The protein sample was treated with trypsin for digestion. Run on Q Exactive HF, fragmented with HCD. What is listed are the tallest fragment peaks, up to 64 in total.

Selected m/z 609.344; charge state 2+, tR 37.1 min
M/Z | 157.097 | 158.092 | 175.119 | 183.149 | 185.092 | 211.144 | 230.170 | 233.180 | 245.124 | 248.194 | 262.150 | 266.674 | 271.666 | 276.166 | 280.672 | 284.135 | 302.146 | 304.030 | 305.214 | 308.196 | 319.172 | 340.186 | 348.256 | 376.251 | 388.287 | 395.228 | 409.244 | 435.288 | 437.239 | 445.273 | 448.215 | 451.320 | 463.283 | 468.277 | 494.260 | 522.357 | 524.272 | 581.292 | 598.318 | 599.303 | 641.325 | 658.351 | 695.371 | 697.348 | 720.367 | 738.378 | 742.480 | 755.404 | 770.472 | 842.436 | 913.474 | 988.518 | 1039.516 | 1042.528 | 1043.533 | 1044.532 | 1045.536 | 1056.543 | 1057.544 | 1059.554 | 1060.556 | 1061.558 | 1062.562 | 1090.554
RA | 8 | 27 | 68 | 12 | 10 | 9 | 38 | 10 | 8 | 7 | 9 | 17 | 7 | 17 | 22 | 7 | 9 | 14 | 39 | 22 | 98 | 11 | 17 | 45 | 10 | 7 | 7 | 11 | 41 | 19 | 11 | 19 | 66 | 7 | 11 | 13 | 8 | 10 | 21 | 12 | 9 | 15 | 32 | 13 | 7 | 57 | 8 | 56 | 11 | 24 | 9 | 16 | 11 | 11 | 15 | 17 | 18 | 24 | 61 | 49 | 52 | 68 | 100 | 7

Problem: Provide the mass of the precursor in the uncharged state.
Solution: 1216.673 Da [(m/z − 1.00728) × 2].

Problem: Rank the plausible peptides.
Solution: (tmtpro)-ASPPLEGSR (0.99)

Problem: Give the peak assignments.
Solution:
158.092 y1-NH3+
175.119 y1+
245.124 y2-NH3+
262.150 y2+
302.146 y3-NH3+
305.214 tag ion
308.196 int. PPL
319.172 y3+
340.186 int. PLE
348.256 a1+
376.251 b1+
395.228 int. SPPL
435.288 a2+
437.239 int. PPLE
445.273 b2-H2O+
448.215 y4+
463.283 b2+
494.260 int. PPLEG
581.292 int. PPLEGS
641.325 y6-NH3+
658.351 y6+
738.378 y7-NH3+
742.480 a5+
755.404 y7+
770.472 b5+
842.436 y8+

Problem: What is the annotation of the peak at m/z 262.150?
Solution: For m/z 262.150, the assignment is y2+: the last 2 residues (SR), charge 1+.

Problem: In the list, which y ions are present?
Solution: y1, y2, y3, y4, y6, y7 and y8.